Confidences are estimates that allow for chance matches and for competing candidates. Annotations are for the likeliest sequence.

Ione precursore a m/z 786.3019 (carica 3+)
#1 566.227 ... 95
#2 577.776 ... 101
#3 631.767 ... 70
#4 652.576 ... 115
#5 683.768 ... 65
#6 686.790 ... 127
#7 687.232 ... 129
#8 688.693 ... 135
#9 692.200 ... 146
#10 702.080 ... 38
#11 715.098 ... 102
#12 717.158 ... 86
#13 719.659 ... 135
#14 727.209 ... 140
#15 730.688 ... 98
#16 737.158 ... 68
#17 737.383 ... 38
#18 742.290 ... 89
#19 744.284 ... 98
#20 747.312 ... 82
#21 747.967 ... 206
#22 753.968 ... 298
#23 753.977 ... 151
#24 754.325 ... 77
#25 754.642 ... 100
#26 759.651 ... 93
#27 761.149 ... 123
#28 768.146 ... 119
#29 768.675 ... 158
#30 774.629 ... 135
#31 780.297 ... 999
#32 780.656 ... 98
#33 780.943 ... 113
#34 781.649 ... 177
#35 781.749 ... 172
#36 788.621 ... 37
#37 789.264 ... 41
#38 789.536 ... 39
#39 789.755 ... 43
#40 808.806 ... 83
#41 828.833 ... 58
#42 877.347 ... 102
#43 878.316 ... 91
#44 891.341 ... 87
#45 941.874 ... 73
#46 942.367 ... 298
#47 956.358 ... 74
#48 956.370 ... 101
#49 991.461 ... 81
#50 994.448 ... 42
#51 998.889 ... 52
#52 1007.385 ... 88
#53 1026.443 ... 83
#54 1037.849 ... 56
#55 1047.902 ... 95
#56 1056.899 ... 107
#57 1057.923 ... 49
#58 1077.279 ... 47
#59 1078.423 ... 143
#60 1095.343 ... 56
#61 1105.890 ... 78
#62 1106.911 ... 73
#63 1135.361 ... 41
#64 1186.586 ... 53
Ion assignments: 1095.343 y7, 808.806 y11(2+), 877.347 y12(2+) +H, 941.874 y13(2+) +E, 1056.899 y15(2+) +TE, 878.316 b7, 631.767 b10(2+) +LRD, 891.341 b13(2+) +Y[Phospho]FE, 1105.890 b16(2+) +EY[Phospho]G, 687.232 y5-H2O, 1047.902 y15-H2O(2+), 744.284 b11-H2O(2+), 780.297 precursor-H2O(3+)
Leading candidate: EDTEEHHLRDY[Phospho]FEEY[Phospho]GK - very high
Mods: phosphorylation on Y11 and phosphorylation on Y15
Chemical formula: C96H135N25O41P2
Mass error: +4.9 ppm
Intensity explained: 29%
Bonds covered: 8 of 16
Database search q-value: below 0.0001
Observed mass: 2355.884 Da

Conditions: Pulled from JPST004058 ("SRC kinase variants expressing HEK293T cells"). The sample was prepared from Homo sapiens. Experimental condition: strain: HEK293T; material: cell lysate; extract: TiO2 phosphopeptide enrichment. enzyme=trypsin.